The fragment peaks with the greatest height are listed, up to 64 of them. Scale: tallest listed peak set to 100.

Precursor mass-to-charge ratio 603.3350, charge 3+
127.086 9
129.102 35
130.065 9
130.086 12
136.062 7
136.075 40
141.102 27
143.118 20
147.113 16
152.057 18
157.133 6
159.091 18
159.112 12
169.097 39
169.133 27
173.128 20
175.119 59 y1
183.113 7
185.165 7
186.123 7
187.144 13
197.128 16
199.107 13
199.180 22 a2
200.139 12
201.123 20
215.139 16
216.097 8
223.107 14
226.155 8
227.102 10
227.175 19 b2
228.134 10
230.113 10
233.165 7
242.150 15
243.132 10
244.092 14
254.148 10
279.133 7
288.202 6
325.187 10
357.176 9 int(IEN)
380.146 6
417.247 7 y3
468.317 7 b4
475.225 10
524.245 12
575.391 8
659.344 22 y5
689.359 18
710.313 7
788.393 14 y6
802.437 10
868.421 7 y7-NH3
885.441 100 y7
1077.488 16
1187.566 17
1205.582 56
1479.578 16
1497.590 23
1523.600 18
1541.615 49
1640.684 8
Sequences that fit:
- LLLQIENVPENQLER: high
Molecular formula: C79H134N22O26 | Matched intensity: 24% | Backbone bonds with an ion: 7 of 14 | Precursor neutral mass: 1806.983 Da | Order not shown by the fragments: L3-Q4, I5-V8, N11-Q12, L13-E14

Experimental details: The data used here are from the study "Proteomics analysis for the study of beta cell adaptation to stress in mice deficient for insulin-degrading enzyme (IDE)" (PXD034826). The sample material stems from Mus musculus. Sample details: strain: NOD; material: pancreatic islets. Proteins were proteolysed with trypsin. The instrument used was timsTOF. Multiply charged fragments may be listed at their singly charged m/z, since the data were charge-deconvoluted.